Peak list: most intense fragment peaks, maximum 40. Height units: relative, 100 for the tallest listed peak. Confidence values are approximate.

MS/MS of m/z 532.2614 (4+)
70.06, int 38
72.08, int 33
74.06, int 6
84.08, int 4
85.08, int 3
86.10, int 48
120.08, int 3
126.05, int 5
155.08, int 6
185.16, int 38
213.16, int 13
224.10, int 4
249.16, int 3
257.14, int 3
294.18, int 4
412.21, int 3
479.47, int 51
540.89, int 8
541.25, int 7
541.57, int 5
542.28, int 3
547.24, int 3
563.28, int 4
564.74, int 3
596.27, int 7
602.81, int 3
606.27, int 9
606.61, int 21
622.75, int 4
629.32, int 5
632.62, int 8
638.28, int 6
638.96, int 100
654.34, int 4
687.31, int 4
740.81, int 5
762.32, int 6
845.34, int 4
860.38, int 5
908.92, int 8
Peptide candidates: unknown
Precursor neutral mass: 2125.016 Da

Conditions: The specimen is from Haloferax mediterranei ATCC 33500. Peptides were produced with trypsin as the protease. Fragment ions were generated by CID.